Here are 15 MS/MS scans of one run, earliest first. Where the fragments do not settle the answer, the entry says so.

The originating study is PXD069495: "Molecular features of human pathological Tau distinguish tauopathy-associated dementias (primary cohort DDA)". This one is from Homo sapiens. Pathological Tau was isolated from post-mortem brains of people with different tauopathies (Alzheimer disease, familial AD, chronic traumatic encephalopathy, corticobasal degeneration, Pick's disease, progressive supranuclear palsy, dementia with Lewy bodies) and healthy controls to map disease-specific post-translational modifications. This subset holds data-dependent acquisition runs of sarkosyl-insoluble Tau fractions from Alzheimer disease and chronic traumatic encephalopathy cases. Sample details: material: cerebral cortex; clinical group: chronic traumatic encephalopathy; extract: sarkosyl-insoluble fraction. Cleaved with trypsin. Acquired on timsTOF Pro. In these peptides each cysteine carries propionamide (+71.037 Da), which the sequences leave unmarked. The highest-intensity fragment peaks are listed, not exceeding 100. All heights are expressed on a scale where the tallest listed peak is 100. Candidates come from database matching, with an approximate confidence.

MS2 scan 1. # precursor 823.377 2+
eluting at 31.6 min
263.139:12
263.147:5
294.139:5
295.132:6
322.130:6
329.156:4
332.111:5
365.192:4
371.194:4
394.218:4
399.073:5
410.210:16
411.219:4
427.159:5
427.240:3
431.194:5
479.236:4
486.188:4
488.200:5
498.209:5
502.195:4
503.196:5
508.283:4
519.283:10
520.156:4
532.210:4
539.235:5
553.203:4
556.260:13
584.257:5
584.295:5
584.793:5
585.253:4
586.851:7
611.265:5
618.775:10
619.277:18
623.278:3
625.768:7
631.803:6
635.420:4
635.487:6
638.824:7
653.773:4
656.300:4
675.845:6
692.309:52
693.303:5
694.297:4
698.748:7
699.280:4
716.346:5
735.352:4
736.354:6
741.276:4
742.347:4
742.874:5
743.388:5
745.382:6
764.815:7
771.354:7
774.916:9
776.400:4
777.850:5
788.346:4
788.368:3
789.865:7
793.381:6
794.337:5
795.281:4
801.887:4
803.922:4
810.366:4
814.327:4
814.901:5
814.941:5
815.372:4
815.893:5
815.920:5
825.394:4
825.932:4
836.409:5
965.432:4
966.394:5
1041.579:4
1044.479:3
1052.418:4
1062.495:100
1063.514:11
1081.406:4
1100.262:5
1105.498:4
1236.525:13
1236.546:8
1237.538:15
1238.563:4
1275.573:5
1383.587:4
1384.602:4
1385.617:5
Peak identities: y(4) (519.283); y(6) (735.352); y(7) (836.409); y(8) (965.432); y(9) (1062.495); y(10) (1236.546); y(10) 2+ (618.775); y(11) (1383.587); y(11) 2+ (692.309); b(2) (263.139); b(3) (410.210); b(4) (584.257); y(9)-H2O (1044.479); a(4) (556.260); int. TDD (332.111); int. DDEK (488.200); int. CPET (502.195); y(11) 13C (1384.602); y(11) 13C2 (1385.617)
Suggested sequence: YVFCPETTDDEKK
Est. probability: 99%
Runners-up: nothing close

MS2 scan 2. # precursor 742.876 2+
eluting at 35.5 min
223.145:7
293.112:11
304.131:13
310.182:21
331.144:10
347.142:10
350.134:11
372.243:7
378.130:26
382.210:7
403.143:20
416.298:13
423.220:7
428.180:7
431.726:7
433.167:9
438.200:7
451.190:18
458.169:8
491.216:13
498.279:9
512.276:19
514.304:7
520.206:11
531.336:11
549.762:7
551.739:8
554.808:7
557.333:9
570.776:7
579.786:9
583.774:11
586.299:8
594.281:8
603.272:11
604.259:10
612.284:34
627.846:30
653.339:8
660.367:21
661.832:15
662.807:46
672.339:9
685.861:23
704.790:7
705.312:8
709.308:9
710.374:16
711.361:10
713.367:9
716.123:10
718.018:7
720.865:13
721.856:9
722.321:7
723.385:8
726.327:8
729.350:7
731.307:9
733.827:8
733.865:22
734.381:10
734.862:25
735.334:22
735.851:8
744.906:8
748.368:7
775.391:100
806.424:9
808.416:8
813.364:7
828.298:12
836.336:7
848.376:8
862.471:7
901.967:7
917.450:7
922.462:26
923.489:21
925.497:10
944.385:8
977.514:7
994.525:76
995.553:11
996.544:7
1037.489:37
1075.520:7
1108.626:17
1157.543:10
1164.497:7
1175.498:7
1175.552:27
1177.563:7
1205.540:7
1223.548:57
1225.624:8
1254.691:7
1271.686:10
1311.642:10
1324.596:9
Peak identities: y(2) (310.182); y(4) (512.276); y(6) (710.374); y(8) (923.489); y(9) (994.525); y(11) (1254.691); y(11) 2+ (627.846); b(3) (378.130); b(4) (491.216); b(11) (1175.552); y(9)-NH3 (977.514); b(11)-H2O (1157.543); b(11)-NH3 2+ (579.786); a(3) (350.134); prec-H2O 2+ (733.865)
Suggested sequence: DDFIAGRPTTTYK
Est. probability: 99%
Runners-up: nothing close

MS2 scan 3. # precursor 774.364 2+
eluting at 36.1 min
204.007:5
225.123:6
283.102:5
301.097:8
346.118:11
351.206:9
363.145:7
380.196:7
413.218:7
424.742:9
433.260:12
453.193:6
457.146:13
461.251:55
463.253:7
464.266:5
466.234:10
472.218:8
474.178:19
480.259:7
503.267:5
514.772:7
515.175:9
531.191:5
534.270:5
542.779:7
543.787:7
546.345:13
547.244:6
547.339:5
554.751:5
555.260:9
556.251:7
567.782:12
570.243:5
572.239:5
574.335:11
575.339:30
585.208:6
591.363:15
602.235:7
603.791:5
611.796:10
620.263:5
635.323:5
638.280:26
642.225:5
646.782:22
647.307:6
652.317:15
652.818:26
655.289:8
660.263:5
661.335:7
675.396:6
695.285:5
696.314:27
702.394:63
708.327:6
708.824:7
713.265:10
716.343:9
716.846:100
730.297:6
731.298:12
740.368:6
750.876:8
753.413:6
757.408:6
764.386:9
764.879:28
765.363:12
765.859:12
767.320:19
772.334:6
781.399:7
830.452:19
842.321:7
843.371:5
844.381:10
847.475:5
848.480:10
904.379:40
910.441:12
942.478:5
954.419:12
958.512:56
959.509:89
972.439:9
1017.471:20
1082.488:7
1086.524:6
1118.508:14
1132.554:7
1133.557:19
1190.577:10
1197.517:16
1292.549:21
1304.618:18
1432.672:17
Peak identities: y(3) (351.206); y(4) (466.234); y(6) (638.280); y(7) (767.320); y(8) (904.379); y(9) (1017.471); y(10) (1118.508); y(11) (1292.549); y(11) 2+ (646.782); y(12) 2+ (696.314); b(7) (781.399); b(8) (910.441); b(10) (1082.488); b(11) (1197.517); y(6)-H2O (620.263); prec-H2O 2+ (765.363); prec-NH3 2+ (765.859)
Suggested sequence: GVVCTLHEGDDFGK
Est. probability: 99%
Runners-up: nothing close

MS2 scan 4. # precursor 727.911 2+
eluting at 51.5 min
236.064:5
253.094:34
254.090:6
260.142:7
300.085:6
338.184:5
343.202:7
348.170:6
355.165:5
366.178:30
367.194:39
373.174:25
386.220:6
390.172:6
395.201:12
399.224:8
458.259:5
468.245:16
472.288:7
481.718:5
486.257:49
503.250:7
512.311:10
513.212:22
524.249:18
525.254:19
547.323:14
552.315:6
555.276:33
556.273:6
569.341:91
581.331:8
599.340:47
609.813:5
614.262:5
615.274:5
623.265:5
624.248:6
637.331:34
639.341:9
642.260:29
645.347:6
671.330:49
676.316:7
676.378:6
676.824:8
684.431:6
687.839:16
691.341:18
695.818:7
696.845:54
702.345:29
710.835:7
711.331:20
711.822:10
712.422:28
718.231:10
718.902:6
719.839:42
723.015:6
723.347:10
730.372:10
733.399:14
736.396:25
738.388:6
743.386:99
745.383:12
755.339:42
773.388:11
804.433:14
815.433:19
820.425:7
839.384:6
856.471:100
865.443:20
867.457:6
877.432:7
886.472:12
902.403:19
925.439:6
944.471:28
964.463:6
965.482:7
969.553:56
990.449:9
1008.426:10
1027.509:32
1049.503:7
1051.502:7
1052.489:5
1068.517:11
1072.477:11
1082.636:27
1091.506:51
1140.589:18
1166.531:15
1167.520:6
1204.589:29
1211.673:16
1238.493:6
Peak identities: y(4) (472.288); y(5) (569.341); y(6) (743.386); y(7) (856.471); y(8) (969.553); y(9) (1082.636); y(10) (1211.673); b(3) (373.174); b(4) (486.257); b(5) (599.340); b(6) (712.422); b(7) (886.472); y(5)-NH3 (552.315); b(3)-H2O (355.165); b(4)-H2O (468.245); b(5)-H2O (581.331); a(4) (458.259); a(6) (684.431); prec-H2O 2+ (718.902)
Suggested sequence: DKELLICPPVTR
Est. probability: 99%
Runners-up: nothing close
Further peaks fit a co-eluting peptide: DHIM(+15.99)EIFSTYGK, 2+, precursor 728.84. Ions: b(2) (253.094); b(3) (366.178); b(4) (513.212); y(5) (555.276); y(6) (702.345); b(6) (755.339); y(7) (815.433); b(7) (902.403); y(8) (944.471); y(9) (1091.506); y(10) (1204.589)

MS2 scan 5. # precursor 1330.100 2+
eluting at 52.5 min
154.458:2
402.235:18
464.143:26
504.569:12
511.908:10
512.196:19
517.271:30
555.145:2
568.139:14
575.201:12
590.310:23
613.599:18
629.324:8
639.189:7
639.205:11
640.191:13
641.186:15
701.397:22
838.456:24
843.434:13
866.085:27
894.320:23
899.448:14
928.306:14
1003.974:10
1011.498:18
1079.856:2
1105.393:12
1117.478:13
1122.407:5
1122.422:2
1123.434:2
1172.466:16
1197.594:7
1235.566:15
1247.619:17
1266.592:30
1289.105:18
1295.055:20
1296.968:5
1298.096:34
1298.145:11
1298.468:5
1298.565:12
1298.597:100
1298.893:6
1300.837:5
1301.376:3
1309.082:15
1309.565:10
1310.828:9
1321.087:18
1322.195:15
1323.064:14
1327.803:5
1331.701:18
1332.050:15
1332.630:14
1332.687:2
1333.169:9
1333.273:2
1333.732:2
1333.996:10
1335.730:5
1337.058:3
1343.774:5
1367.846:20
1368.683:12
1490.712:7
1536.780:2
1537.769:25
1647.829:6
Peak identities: y(4) (517.271); y(6) (701.397); y(7) (838.456); y(12) (1368.683); y(14) (1536.780); y(23) 2+ (1235.566); b(5) (639.189); b(8) (894.320); b(10) (1123.434); y(15)-NH3 (1647.829); b(5)-CH4SO (575.201); b(10)-H2O (1105.393); prec-CH4SO 2+ (1298.096); prec-H2O 2+ (1321.087)
Suggested sequence: (+42.01)-M(+15.99)M(+15.99)CGAPSATQPATAETQHIADQVR
Est. probability: 90%
Runners-up: nothing close

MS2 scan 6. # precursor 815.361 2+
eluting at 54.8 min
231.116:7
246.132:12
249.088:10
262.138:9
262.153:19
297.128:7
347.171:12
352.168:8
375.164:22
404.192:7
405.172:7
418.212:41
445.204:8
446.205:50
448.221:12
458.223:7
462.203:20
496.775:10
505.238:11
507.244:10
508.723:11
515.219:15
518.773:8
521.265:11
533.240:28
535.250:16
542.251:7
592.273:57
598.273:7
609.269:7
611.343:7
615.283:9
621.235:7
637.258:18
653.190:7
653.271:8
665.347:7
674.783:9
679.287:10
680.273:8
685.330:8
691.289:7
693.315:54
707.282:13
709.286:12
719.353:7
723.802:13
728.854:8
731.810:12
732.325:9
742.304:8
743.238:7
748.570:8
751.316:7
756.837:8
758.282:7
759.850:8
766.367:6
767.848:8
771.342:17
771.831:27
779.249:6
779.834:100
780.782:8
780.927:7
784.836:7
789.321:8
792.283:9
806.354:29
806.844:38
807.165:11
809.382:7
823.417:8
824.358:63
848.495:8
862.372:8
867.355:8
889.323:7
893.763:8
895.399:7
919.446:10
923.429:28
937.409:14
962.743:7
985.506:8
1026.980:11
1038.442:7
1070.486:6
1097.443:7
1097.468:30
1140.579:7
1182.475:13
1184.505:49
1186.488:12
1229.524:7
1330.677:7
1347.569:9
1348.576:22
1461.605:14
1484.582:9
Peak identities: y(2) (262.138); y(3) (448.221); y(4) (535.250); y(5) (592.273); y(6) (693.315); y(7) (824.358); y(8) (923.429); y(9) (1097.468); y(10) (1184.505); y(11) (1347.569); y(12) (1461.605); y(13) 2+ (779.834); b(4) (446.205); b(5) (533.240); b(6) (707.282); b(7) (806.354); b(8) (937.409); b(9) (1038.442); b(11) (1182.475); b(5)-H2O (515.219); b(7)-NH3 (789.321); a(5) (505.238); a(6) (679.287); prec-NH3 2+ (806.844); int. VM (231.116); int. PNY (375.164)
Suggested sequence: APNYSCVMTGSWDK
Est. probability: 99%
Runners-up: nothing close

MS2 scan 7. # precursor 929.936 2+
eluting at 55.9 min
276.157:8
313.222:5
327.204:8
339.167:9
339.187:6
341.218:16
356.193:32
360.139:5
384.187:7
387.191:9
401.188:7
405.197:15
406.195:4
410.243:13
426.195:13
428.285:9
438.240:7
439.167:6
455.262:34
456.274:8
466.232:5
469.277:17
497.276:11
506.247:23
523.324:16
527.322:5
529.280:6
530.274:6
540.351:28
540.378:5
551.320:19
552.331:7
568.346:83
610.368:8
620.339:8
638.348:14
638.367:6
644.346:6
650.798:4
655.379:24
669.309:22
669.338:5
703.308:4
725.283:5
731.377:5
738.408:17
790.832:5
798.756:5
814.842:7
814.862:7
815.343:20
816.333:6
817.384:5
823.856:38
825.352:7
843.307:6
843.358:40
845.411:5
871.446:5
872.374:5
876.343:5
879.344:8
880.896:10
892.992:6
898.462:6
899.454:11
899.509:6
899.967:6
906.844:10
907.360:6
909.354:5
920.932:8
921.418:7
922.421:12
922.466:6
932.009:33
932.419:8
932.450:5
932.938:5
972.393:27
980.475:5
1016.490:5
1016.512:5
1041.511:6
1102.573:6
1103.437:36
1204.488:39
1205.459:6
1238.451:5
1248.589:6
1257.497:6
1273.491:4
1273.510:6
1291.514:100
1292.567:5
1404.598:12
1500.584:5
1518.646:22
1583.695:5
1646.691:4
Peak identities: y(2) (276.157); y(3) (405.197); y(4) (506.247); y(5) (669.309); y(6) (843.358); y(7) (972.393); y(8) (1103.437); y(9) (1204.488); y(10) (1291.514); y(11) (1404.598); y(12) (1518.646); y(13) (1646.691); y(13) 2+ (823.856); b(3) (341.218); b(4) (455.262); b(5) (568.346); b(6) (655.379); b(9) (1016.512); b(13) (1583.695); y(3)-H2O (387.191); y(6)-H2O (825.352); y(10)-H2O (1273.510); y(13)-H2O 2+ (814.842); y(13)-NH3 2+ (815.343); b(4)-NH3 (438.240); b(5)-NH3 (551.320); b(6)-NH3 (638.348); b(7)-H2O (738.408); a(3) (313.222); a(5) (540.351); prec-H2O 2+ (920.932); prec-NH3 2+ (921.418); int. LQN (356.193); int. TEE (360.139); int. CYT (439.167); int. LQNL (469.277)
Suggested sequence: VLQNLSTMECYTEEK
Est. probability: 99%
Runners-up: nothing close

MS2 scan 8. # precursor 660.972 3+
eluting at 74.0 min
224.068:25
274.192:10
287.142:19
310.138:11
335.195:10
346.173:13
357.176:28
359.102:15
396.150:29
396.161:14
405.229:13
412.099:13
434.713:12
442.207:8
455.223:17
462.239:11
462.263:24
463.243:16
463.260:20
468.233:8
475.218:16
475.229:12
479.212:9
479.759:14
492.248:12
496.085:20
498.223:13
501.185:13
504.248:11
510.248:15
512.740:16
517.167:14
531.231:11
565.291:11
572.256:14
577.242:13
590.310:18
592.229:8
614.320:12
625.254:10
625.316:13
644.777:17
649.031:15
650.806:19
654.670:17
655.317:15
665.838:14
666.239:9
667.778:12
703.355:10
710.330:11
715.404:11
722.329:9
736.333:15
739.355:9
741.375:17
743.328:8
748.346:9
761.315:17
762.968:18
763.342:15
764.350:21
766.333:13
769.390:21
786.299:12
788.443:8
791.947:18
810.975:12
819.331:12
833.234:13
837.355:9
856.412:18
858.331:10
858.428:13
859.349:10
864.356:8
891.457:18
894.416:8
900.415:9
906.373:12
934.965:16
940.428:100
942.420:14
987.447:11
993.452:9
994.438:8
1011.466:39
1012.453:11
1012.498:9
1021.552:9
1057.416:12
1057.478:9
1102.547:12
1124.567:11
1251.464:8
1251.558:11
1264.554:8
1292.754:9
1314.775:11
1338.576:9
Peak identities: y(2) (274.192); y(3) (405.229); y(5) (625.316); y(6) (739.355); y(8) (940.428); y(9) (1011.466); y(10) (1124.567); b(4) (357.176); y(6)-NH3 (722.329); y(9)-H2O (993.452); y(9)-NH3 (994.438); b(12)-H2O (1338.576)
Suggested sequence: DAGIYYCLASNNYGMVR
Est. probability: 99%
Runners-up: nothing close

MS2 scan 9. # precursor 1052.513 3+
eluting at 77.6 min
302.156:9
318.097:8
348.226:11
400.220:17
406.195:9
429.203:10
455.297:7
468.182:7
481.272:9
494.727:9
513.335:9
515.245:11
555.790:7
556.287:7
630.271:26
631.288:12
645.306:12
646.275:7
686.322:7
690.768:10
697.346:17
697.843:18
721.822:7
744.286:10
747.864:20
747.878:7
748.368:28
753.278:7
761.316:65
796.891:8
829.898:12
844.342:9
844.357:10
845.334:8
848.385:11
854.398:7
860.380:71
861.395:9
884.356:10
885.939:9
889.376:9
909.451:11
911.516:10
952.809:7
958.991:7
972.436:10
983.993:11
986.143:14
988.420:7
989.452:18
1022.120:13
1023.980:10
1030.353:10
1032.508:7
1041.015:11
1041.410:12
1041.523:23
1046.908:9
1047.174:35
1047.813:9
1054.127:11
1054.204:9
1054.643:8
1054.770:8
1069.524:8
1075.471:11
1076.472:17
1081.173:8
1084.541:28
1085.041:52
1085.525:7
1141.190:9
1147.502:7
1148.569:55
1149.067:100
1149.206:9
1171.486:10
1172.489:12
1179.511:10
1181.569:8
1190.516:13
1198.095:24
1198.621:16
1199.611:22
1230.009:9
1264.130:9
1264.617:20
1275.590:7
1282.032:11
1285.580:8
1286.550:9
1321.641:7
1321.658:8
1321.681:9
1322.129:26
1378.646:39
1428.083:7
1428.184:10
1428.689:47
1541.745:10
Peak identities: y(9) 2+ (555.790); y(12) 2+ (697.346); y(13) 2+ (747.864); y(15) 2+ (885.939); y(17) 2+ (983.993); y(18) 2+ (1041.015); y(19) 2+ (1084.541); y(20) 2+ (1148.569); y(21) 2+ (1198.095); y(24) 2+ (1378.646); y(25) 2+ (1428.184); b(4) (400.220); b(5) (515.245); b(6) (630.271); b(7) (761.316); b(8) (860.380); b(10) (1075.471); b(12) (1286.550); y(18)-NH3 2+ (1032.508); b(7)-NH3 (744.286); b(11)-H2O (1171.486); b(11)-NH3 (1172.489); y(9) 2+ 13C (556.287); y(12) 2+ 13C (697.843); y(13) 2+ 13C (748.368); y(18) 2+ 13C (1041.523); y(19) 2+ 13C (1085.041); y(20) 2+ 13C (1149.067)
Suggested sequence: SNVVDDMVQSNPVLYTPGEEPDHCVVIK
Est. probability: 99%
Runners-up: nothing close

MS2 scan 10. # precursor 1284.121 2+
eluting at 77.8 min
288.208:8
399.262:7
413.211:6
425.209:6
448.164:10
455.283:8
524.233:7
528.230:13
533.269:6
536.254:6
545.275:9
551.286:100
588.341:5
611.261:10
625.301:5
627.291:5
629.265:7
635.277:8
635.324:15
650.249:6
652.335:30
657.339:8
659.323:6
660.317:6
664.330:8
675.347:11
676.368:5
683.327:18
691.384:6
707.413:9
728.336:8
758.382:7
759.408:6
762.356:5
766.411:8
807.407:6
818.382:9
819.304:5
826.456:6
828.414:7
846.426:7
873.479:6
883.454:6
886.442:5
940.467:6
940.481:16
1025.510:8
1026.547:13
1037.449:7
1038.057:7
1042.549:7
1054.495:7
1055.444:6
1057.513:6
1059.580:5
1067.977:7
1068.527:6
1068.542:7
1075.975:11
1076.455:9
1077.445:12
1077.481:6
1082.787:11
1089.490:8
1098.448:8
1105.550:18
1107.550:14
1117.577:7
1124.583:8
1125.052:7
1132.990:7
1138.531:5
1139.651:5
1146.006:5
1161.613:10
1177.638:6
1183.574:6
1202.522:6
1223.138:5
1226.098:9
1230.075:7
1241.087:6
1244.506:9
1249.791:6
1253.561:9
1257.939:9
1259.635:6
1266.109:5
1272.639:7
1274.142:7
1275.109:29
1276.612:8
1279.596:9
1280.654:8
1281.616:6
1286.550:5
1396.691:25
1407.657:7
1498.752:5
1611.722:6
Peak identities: y(5) (551.286); y(6) (652.335); y(10) (1105.550); y(11) (1279.596); y(12) (1407.657); b(7) (659.323); b(8) (758.382); y(5)-H2O (533.269); b(6)-H2O (528.230); b(10)-H2O (940.481); prec-H2O 2+ (1275.109); int. SVIV (399.262)
Suggested sequence: GGCASVIVSLTTQCPQDLTPYSGK
Est. probability: 90%
Runners-up: nothing close

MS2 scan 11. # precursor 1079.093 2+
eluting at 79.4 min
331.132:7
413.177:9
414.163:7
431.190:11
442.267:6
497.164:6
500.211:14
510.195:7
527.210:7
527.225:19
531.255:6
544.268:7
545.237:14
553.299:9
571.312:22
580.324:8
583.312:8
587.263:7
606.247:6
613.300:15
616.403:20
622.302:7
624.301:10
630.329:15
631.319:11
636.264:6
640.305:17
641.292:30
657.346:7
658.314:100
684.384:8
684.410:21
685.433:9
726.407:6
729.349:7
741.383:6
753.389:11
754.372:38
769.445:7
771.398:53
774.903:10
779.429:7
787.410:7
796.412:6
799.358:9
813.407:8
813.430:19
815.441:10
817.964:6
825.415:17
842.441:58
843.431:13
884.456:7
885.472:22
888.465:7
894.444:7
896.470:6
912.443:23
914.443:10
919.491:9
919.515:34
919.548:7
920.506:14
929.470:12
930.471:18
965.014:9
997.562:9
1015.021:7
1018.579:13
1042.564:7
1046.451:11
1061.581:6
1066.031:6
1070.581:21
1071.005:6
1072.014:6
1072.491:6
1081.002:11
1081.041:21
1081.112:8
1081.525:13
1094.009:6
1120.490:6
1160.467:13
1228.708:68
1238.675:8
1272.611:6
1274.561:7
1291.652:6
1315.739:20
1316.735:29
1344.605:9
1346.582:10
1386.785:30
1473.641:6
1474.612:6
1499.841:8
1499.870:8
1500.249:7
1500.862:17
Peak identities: y(6) (616.403); y(9) (919.515); y(10) (1018.579); y(12) (1228.708); y(13) (1315.739); y(14) (1386.785); y(15) (1499.870); b(4) (431.190); b(5) (545.237); b(6) (658.314); b(7) (771.398); b(8) (842.441); b(9) (929.470); b(12) (1238.675); y(8)-NH3 (815.441); b(4)-H2O (413.177); b(4)-NH3 (414.163); b(5)-H2O (527.225); b(6)-H2O (640.305); b(6)-NH3 (641.292); b(7)-H2O (753.389); b(7)-NH3 (754.372); b(8)-NH3 (825.415); b(9)-NH3 (912.443); prec-NH3 2+ (1070.581); int. TNII (442.267); y(13) 13C (1316.735)
Suggested sequence: NSQTNIIASPLVSTDSVLVAK
Est. probability: 90%
Runners-up: nothing close

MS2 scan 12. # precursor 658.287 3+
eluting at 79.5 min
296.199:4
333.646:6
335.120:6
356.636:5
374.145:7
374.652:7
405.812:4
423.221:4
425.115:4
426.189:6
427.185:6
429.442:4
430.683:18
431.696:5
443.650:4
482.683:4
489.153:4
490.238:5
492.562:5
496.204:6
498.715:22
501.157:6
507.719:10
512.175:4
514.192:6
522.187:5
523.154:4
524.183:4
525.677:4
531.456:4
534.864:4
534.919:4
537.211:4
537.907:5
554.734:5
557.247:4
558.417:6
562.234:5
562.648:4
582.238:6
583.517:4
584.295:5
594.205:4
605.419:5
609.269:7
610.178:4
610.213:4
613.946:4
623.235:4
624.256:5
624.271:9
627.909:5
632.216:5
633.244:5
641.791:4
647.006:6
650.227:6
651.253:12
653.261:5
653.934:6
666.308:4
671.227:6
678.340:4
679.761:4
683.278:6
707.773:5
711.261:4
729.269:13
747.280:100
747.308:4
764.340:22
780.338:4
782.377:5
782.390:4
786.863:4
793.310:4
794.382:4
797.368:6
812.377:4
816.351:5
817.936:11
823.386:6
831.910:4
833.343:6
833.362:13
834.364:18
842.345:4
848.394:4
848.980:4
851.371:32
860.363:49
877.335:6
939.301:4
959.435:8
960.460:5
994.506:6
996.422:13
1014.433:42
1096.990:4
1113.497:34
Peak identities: y(5) (650.227); y(6) (747.280); y(6) 2+ (374.145); y(7) (860.363); y(7) 2+ (430.683); y(8) (959.435); b(5) (651.253); b(6) (764.340); b(7) (851.371); b(7) 2+ (426.189); b(8) (1014.433); b(8) 2+ (507.719); b(9) (1113.497); b(9) 2+ (557.247); y(5)-H2O (632.216); y(6)-CH4SO (683.278); y(6)-H2O (729.269); y(7)-H2O (842.345); b(5)-H2O (633.244); b(7)-H2O (833.362); b(8)-H2O (996.422); b(8)-H2O 2+ (498.715); int. PWDD (514.192)
Suggested sequence: HPWDDISYVLPEHM(+15.99)SM
Est. probability: 65%
Runners-up: HPWDDISYVLPEHMSM(+15.99), 25%
The fragments leave the site open.

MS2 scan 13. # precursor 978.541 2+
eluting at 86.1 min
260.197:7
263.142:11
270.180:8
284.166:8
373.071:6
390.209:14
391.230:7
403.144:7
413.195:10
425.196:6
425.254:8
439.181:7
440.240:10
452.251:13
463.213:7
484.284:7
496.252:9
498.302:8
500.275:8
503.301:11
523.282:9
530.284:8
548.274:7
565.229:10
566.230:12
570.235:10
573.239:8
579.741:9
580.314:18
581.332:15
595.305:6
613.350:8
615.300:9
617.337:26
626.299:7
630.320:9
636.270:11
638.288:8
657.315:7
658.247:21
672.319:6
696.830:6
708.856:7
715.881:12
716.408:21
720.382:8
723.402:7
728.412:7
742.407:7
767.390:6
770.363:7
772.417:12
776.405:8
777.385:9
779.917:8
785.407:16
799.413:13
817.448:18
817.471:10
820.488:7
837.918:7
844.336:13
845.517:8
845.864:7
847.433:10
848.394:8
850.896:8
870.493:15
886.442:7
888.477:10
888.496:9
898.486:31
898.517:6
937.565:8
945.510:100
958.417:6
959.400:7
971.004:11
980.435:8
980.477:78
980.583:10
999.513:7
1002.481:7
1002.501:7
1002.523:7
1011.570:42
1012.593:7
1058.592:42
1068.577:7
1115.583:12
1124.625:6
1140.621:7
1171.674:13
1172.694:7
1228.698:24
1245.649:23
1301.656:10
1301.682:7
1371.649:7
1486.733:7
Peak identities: y(3) (390.209); y(4) (503.301); y(5) (617.337); y(6) (716.408); y(7) (817.448); y(8) (888.496); y(9) (945.510); y(10) (1058.592); y(11) (1171.674); y(12) (1228.698); b(3) (270.180); b(5) (498.302); b(8) (785.407); b(9) (898.486); b(10) (1011.570); b(11) (1068.577); y(8)-H2O (870.493); b(6)-H2O (581.332); b(8)-H2O (767.390); int. DTEG (403.144)
Suggested sequence: VAVIDTEGLLGATVNLSQR
Est. probability: 99%
Runners-up: nothing close

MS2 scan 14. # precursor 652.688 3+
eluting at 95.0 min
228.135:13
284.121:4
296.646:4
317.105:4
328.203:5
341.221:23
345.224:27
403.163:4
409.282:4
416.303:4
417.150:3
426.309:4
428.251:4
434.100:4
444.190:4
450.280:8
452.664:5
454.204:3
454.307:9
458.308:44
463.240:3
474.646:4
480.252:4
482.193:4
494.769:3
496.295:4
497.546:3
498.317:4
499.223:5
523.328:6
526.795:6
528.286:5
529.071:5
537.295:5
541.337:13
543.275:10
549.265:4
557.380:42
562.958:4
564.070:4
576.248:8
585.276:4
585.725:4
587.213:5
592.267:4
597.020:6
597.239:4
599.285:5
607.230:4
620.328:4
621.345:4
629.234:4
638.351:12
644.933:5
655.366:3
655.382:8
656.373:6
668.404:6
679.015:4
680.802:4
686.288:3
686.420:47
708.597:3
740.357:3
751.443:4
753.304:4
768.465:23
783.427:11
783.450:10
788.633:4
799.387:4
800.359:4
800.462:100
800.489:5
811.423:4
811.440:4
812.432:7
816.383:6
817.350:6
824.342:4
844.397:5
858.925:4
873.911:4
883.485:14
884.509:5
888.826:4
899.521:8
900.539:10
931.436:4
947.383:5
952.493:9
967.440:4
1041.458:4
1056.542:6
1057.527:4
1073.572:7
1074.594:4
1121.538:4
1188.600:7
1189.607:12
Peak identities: y(3) (345.224); y(4) (458.308); y(5) (557.380); y(6) (686.420); y(7) (800.462); y(8) (899.521); y(9) (1073.572); y(9) 2+ (537.295); y(10) (1188.600); b(2) (228.135); b(3) (341.221); b(4) (454.307); b(5) (541.337); b(6) (655.382); b(7) (768.465); b(8) (883.485); b(9) (1057.527); y(3)-NH3 (328.203); y(6)-H2O (668.404); y(7)-NH3 (783.427); y(9)-NH3 (1056.542); y(9)-H2O 2+ (528.286); b(5)-H2O (523.328); b(6)-NH3 (638.351); b(7)-NH3 (751.443); a(4) (426.309); int. LDC (403.163); int. NIIS (428.251)
Suggested sequence: LNIISNLDCVNEVIGIR
Est. probability: 99%
Runners-up: nothing close

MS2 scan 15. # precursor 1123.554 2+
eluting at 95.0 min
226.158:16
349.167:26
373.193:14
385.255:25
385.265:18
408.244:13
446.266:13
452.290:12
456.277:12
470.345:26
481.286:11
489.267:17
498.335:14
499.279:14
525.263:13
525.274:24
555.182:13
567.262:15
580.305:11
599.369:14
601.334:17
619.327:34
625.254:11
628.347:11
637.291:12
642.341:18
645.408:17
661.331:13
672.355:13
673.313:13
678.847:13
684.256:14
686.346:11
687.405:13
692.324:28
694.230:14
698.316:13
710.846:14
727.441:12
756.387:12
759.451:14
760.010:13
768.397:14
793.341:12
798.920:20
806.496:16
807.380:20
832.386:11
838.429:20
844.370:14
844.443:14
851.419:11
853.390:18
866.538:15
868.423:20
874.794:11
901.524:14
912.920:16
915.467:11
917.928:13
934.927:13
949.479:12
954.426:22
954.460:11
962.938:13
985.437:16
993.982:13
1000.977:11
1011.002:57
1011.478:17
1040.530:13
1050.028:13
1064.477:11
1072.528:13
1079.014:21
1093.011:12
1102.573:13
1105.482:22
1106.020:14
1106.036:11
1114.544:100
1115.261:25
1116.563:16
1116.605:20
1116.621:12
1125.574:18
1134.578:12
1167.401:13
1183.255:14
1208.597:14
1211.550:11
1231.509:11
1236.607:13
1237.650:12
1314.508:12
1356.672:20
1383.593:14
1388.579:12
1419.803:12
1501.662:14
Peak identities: y(3) (385.255); y(4) (498.335); y(5) (645.408); y(6) (759.451); y(17) 2+ (1011.002); b(7)-NH3 (853.390); b(10)-NH3 (1211.550); b(12)-NH3 (1383.593); prec-H2O 2+ (1114.544)
Suggested sequence: QPPPCYLTAWDGSNFLPLR
Est. probability: 90%
Runners-up: nothing close